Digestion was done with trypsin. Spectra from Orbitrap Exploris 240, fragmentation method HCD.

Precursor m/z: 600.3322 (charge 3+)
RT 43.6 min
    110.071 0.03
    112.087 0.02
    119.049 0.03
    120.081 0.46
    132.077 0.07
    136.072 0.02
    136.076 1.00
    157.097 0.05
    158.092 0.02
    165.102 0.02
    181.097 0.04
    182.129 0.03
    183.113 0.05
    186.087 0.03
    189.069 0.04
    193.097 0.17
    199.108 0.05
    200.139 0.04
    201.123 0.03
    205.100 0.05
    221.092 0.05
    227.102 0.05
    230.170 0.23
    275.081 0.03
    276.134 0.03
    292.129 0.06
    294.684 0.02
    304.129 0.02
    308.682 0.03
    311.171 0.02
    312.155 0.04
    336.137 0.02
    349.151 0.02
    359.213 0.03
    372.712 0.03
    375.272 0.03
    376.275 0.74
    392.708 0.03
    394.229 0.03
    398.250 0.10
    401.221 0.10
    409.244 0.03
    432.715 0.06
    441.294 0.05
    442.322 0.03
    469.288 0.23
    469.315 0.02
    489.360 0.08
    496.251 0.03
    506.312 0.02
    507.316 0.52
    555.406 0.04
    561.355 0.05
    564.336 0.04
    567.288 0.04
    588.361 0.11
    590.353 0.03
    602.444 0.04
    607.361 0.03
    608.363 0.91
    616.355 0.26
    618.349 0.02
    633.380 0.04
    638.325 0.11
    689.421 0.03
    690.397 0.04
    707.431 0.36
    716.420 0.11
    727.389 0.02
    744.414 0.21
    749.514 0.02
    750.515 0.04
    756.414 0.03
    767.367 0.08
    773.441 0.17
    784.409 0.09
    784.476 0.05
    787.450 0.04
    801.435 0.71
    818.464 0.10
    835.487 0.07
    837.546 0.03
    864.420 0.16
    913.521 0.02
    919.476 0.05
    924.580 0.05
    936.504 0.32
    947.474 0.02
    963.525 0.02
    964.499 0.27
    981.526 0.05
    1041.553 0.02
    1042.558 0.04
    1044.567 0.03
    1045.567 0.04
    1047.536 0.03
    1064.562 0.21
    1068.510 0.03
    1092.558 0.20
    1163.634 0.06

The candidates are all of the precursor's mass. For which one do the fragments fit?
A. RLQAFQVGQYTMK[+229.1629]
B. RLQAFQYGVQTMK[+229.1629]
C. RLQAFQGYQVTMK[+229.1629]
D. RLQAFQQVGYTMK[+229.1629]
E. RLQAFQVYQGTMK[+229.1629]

Answer: C, RLQAFQGYQVTMK[+229.1629]. Counting the matched b and y ions gives 9 for A, 11 for B, 15 for C, 9 for D and 9 for E.

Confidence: 99%
Peak labels:
ion	m/z
imm(R-NH3)	112.087
imm(F)	120.081
imm(Y)	136.076
int(QG-CO)	158.092
int(VT-H2O)	183.113
int(QG)	186.087
int(GY-CO)	193.097
int(VT)	201.123
int(GY)	221.092
intact tag	230.170
int(FQ)	276.134
int(YQ)	292.129
b5²⁺	308.682
int(QGY)	349.151
b6²⁺	372.712
y1	376.275
b7-NH3²⁺	392.708
b3	398.250
b7²⁺	401.221
y5-H2O²⁺	409.244
a4	441.294
b4	469.288
y2	507.316
a5	588.361
y3-H2O	590.353
y3	608.363
b5	616.355
b11-NH3²⁺	638.325
y4-H2O	689.421
y4	707.431
a6	716.420
b6-NH3	727.389
b6	744.414
a7	773.441
b7-NH3	784.409
b7	801.435
y5-NH3	818.464
y5	835.487
a8	936.504
b8-NH3	947.474
b8	964.499
y6-NH3	981.526
a9	1064.562
b9	1092.558